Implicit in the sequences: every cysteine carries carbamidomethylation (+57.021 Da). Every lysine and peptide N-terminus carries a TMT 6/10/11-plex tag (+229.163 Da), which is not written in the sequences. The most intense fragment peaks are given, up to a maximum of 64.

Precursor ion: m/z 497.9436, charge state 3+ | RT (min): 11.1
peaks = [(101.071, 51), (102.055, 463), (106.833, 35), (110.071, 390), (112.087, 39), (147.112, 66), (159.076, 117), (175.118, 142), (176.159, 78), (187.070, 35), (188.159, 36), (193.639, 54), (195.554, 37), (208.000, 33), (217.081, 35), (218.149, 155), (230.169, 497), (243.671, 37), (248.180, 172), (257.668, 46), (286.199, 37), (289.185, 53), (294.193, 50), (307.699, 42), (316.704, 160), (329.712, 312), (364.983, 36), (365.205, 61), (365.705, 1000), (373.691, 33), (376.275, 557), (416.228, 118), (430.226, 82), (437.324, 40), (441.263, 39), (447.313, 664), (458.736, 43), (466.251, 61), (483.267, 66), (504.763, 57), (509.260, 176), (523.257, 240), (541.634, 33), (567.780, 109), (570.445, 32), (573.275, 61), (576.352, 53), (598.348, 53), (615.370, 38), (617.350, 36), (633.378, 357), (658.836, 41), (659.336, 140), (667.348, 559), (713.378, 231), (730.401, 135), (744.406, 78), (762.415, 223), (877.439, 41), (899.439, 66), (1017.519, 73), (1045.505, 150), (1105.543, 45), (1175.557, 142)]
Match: RQTDEGEAK, 0.99
Chemical formula: C56[13C]8H108N16[15N]2O22
Calculated mass: 1490.8095 Da
Precursor mass error: -0.3 ppm
Cleavages seen: 8 of 8
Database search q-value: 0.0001
Observed mass: 1490.809 Da
Interpreted peaks:
101.07  imm Q
102.06  imm E
112.09  imm R-17
159.08  internal EG-28
187.07  internal EG
193.64  b1(2+)
217.08  internal TD
230.17  tag ion
257.67  b2(2+)
365.71  b4(2+)
376.28  y1
430.23  b5(2+)
447.31  y2
458.74  b6(2+)
523.26  b7(2+)
576.35  y3
598.35  b3-17
615.37  b3
633.38  y4
713.38  b4-17
730.40  b4
744.41  y5-18
762.42  y5
877.44  y6
899.44  b6-17
1017.52  a7
1045.51  b7

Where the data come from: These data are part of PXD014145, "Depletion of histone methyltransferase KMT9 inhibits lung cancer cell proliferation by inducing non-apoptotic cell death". Species sampled: Homo sapiens. Conditions of this sample: strain: A549; material: cells; time: 3 days after transfection; medium: DMEM with 10% fetal calf serum; mixed conditions: siControl and siKMT9alpha knock-down, 4 replicates each. The peptides result from digestion with trypsin. Setup: Q Exactive, HCD.